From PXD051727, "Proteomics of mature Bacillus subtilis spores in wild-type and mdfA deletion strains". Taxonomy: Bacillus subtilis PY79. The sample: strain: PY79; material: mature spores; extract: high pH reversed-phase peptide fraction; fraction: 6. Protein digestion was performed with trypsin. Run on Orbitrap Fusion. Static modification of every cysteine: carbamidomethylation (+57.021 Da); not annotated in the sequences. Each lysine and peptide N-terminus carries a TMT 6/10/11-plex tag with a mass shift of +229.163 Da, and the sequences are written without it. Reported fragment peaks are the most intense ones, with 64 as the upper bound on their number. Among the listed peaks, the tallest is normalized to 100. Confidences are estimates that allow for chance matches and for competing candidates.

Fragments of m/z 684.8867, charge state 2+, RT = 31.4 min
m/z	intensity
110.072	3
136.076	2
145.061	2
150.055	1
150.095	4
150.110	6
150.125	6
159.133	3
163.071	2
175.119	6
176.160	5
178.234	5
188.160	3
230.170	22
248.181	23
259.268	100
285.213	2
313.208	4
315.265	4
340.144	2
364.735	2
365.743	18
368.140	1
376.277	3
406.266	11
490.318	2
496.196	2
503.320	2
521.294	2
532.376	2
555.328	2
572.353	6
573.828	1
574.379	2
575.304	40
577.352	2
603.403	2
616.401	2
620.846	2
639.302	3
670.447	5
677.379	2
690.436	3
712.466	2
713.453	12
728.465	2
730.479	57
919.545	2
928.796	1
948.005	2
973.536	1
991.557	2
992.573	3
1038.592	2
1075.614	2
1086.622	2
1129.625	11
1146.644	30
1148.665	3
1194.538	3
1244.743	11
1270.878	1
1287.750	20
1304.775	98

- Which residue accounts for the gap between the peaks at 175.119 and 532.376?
  The gap is 357.257, which matches lysine (K) with a TMT 6/10/11-plex tag, residue mass 357.258.

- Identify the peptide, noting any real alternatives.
  M[Oxidation]FDPTKR
How sure: 95%

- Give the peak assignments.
  175.119: y1 | 230.170: cleaved tag | 365.743: y4++ | 532.376: y2 | 575.304: b3-CH4SO | 616.401: y3-NH3 | 639.302: b3 | 712.466: y4-H2O | 713.453: y4-NH3 | 730.479: y4 | 992.573: y6